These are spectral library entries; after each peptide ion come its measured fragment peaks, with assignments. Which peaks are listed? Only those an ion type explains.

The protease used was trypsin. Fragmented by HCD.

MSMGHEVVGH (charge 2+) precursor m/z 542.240
102.055[267] Imm-E
104.053[250] Imm-M
110.071[1000] Imm-H
156.077[429] y1
191.085[94] a2
195.088[125] y2-18
213.098[263] y2
219.080[114] b2
312.167[78] y3
324.130[76] internal-GHE
339.172[126] y6^2
367.683[99] y7^2
423.200[62] internal-GHEV
433.203[77] y8^2
476.719[135] y9^2
522.267[73] y5-18
540.278[81] y5
673.245[149] b6
734.360[85] y7
772.311[67] b7
Estimated probability: 99%

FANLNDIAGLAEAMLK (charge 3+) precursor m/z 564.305
102.055[108] Imm-E
120.081[1000] Imm-F
129.066[71] internal-AG
129.102[229] y1-18
130.086[114] y1-17
143.118[455] internal-GL-28
147.113[283] y1
157.134[255] internal-IA-28
171.113[149] internal-GL
173.092[89] internal-AE-28
185.129[109] internal-IA
191.118[248] a2
200.139[186] internal-NL-28
201.087[236] internal-AE
219.113[217] b2
228.134[215] internal-NL
230.077[88] internal-ND
242.150[211] internal-IAG
260.197[326] y2
272.124[342] internal-AEA
332.128[111] internal-EAM
333.156[537] b3
343.161[143] internal-LND
391.238[240] y3
403.165[113] internal-AEAM
418.245[145] a4
446.240[177] b4
457.204[249] internal-NLND
462.275[376] y4
560.283[104] b5
591.317[371] y5
658.284[250] b6-17
662.354[963] y6
675.310[740] b6
771.369[91] b7-17
775.438[130] y7
788.395[88] b7
832.460[719] y8
903.497[556] y9
Estimated probability: 90%

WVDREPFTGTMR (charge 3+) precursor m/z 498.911
102.055[70] Imm-E
104.053[74] Imm-M
112.087[66] Imm-R-17
120.081[238] Imm-F
158.092[105] y1-17
159.092[625] Imm-W
175.119[303] y1
258.161[206] a2
289.134[69] y2-17
306.160[65] y2
335.153[76] b5-17^2
407.207[97] y3
464.230[262] y4
547.265[58] y5-18
547.776[263] y9^2
565.277[380] y5
596.281[89] y10-18^2
596.775[39] y10-17^2
605.289[416] y10^2
645.817[84] y11-18^2
654.823[1000] y11^2
658.331[62] a5
668.312[53] b5-18
669.301[62] b5-17
686.325[80] b5
712.344[133] y6
809.399[236] y7
938.436[58] y8
Estimated probability: 99%

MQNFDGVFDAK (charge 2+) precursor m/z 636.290
101.071[37] Imm-Q
104.053[1000] Imm-M
120.081[181] Imm-F
129.102[138] y1-18
130.086[67] y1-17
147.113[129] y1
200.139[52] y2-18
218.150[389] y2
234.124[56] internal-NF-28
243.080[188] b2-17
243.109[53] internal-QN
260.107[318] b2
262.119[68] internal-NF
263.103[55] internal-FD
272.124[82] internal-DGV
320.123[46] internal-FDG
333.176[147] y3
357.123[56] b3-17
374.148[62] b3
419.194[50] internal-FDGV
434.167[87] internal-NFDG
462.236[73] y4-18
480.245[335] y4
561.766[38] y10-18^2
579.313[42] y5
751.360[172] y7
898.431[176] y8
995.446[48] y9-17
1012.475[262] y9
1123.504[102] y10-17
Estimated probability: 99%

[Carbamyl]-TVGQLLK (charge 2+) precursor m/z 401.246
101.071[128] Imm-Q
117.066[81] a1
129.102[165] y1-18
130.086[152] y1-17
145.061[274] b1
147.113[283] y1
157.097[17] internal-VG
186.088[359] internal-GQ
199.181[27] internal-LL-28
226.119[95] b2-18
227.175[27] internal-LL
242.187[37] y2-18
260.197[275] y2
271.173[24] y5-17^2
285.156[201] internal-VGQ
299.172[439] internal-GQL
301.151[46] b3
329.218[17] y6^2
355.234[15] internal-QLL
373.282[162] y3
398.241[75] internal-VGQL
412.182[17] b4-17
412.256[87] internal-GQLL
483.329[43] y4-18
484.313[47] y4-17
501.341[34] y4
541.335[42] y5-17
558.362[1000] y5
657.430[327] y6
Estimated probability: 90%

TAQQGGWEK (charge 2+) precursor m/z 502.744
101.071[482] Imm-Q
102.055[80] Imm-E
129.102[195] y1-18
130.086[108] y1-17
145.097[1000] a2
147.113[190] y1
159.092[173] Imm-W
173.092[313] b2
200.103[79] internal-AQ
257.125[54] internal-QQ
258.145[167] y2-18
276.155[134] y2
301.130[64] internal-GGW
301.151[61] b3
407.696[332] y7-18^2
430.173[38] internal-GGWE
462.235[77] y3
519.256[107] y4
576.278[512] y5
686.330[103] y6-18
687.309[233] y6-17
704.337[242] y6
814.385[138] y7-18
815.368[373] y7-17
832.395[154] y7
903.432[91] y8
Estimated probability: 99%